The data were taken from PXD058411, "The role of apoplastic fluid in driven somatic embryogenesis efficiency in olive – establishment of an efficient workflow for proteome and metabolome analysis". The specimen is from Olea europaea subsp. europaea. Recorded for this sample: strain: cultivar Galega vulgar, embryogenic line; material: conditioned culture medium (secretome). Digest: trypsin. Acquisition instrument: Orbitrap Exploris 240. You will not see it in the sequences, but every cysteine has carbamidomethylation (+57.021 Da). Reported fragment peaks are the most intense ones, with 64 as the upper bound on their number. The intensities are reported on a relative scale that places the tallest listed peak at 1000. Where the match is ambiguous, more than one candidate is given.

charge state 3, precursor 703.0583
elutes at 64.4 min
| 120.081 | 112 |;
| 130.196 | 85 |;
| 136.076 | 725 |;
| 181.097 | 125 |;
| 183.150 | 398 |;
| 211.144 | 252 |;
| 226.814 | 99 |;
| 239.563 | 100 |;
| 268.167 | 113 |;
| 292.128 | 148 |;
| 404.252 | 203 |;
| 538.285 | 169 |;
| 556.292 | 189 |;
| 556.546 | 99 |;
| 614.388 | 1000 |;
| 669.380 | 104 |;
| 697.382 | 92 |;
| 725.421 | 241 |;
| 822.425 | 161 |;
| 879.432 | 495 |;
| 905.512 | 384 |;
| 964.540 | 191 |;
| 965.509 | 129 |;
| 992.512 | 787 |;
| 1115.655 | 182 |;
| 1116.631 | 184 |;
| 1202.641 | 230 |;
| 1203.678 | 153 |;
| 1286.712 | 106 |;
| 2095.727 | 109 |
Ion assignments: 614.388 = y6 | 992.512 = b9 | 136.076 = imm(Y) | 879.432 = b8 | 183.150 = int. IP-CO | 905.512 = y8 | 211.144 = int. IP | 725.421 = y7-NH3 | 1202.641 = b11 | 404.252 = y4 | 1115.655 = y10 | 538.285 = b5 | 822.425 = b7 | 292.128 = int. YQ | 268.167 = a3 | 120.081 = imm(F) | 697.382 = prec-NH3 3+
Putative peptide: [Gln->pyro-Glu]-QALLEFHGIPIYQPLSGLK
Assignment confidence: fairly confident
Mods: cyclisation to pyroglutamate on the N-terminus; Formula: C101H155N23O26; Calculated mass: 2106.1514 Da; Protein's organism: Olea europaea; Precursor neutral mass: 2106.153 Da; Residues the ladder does not order: Q1-E5, F6-H7, P10-I11, Y12-Q13, P14-L15, S16-K19